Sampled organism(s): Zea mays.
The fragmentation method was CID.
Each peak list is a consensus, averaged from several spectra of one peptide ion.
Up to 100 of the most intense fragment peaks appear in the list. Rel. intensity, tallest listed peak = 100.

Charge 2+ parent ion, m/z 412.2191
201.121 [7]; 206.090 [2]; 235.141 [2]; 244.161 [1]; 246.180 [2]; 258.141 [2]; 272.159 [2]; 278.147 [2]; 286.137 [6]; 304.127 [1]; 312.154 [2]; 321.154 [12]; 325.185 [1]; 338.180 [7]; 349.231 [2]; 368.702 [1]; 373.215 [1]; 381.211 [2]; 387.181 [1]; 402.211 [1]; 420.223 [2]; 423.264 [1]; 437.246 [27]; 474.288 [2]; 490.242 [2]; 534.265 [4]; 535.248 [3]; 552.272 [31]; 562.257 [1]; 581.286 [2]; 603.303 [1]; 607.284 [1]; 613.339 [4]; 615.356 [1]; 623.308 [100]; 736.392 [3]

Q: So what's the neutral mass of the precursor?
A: The m/z less the proton mass (1.00728), all multiplied by 2, is 822.424 Da.

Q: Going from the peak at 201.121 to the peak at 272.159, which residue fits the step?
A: The observed gap, 71.038, agrees with the residue mass of alanine (A), 71.037.

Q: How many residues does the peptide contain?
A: Its length is 7 residues.

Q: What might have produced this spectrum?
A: SLADVYR (very high)

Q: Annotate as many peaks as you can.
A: 338.180 is y2, 437.246 is y3, 552.272 is y4, 623.308 is y5, 312.154 is y5^2, 736.392 is y6, 368.702 is y6^2, 201.121 is b2, 272.159 is b3, 387.181 is b4, 321.154 is y2-NH3, 420.223 is y3-NH3, 534.265 is y4-H2O, 535.248 is y4-NH3, 244.161 is a3, 286.137 is internal-ADV

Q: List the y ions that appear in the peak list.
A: y2, y3, y4, y5 and y6.